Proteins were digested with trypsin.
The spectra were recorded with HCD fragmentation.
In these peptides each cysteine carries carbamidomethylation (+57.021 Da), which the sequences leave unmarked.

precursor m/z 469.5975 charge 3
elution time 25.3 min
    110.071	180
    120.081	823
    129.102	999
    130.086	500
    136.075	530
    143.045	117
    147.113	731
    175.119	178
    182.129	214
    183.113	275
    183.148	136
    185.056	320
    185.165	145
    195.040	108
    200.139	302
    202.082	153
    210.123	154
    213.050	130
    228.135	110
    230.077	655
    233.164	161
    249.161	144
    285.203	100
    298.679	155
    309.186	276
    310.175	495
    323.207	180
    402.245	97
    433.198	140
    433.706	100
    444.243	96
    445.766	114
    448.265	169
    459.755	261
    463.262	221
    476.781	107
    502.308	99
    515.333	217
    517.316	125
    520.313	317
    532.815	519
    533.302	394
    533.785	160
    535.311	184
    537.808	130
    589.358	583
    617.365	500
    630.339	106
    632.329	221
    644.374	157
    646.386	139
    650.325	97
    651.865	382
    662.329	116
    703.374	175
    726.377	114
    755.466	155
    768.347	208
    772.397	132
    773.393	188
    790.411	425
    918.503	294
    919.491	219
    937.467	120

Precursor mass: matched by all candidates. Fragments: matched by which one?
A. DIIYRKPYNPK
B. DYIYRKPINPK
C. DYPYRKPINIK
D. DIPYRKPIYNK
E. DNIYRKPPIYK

Choose E, DNIYRKPPIYK. In terms of matched b and y ions, the counts are 3 for A, 2 for B, 2 for C, 2 for D and 10 for E.

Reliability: almost certain
Fragment matches: y1-18 (129.102); y1-17 (130.086); immonium Y (136.075); y1 (147.113); internal-NI-28 (200.139); a2 (202.082); b2-17 (213.050); internal-NI (228.135); b2 (230.077); internal-RK (285.203); y5^2+ (309.186); y2 (310.175); internal-KPP (323.207); b7^2+ (444.243); internal-YRK (448.265); y4 (520.313); y8^2+ (532.815); y9^2+ (589.358); y5 (617.365); b5 (662.329); b6-17 (773.393)